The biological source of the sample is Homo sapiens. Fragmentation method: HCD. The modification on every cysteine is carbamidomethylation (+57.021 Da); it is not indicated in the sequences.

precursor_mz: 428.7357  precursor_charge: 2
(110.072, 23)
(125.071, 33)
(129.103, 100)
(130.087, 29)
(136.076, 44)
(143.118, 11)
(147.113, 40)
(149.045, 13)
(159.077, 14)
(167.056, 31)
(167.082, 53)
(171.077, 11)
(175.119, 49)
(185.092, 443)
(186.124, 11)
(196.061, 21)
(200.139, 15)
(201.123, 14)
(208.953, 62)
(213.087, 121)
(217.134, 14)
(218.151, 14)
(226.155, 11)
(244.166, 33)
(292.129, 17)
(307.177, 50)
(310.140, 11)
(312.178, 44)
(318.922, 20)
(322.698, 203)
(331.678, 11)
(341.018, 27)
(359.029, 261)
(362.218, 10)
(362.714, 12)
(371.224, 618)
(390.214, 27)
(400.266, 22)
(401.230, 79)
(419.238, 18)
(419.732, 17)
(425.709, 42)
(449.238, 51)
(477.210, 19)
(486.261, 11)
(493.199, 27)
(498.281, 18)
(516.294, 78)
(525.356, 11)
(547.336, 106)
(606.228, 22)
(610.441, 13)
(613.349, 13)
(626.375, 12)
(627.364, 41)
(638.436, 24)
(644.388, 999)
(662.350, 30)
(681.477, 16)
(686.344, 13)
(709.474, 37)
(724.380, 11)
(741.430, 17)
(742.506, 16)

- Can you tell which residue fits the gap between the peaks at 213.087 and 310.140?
  Peak-to-peak difference 97.053; matches proline (P), residue mass 97.053.

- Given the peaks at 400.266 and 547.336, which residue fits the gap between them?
  The residue matching the gap of 147.070 is phenylalanine (F), residue mass 147.068.

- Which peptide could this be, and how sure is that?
  DPPFRPK (very high)

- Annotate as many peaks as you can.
  129.103 y1-H2O, 130.087 y1-NH3, 147.113 y1, 185.092 a2, 213.087 b2, 226.155 y2-H2O, 244.166 y2, 292.129 b3-H2O, 310.140 b3, 322.698 y5 2+, 362.714 y6-NH3 2+, 371.224 y6 2+, 400.266 y3, 401.230 internal-PFR, 419.732 precursor-H2O 2+, 498.281 internal-PPFR, 547.336 y4, 627.364 y5-NH3, 644.388 y5

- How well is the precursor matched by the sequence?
  A theoretical m/z of 428.7374 puts the error at -4.0 ppm.

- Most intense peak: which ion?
  m/z 644.388, ion y5, the last 5 residues (PFRPK), charge 1+.

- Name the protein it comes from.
  Protein kinase C theta type (PRKCQ, Q04759), residues 648 to 654.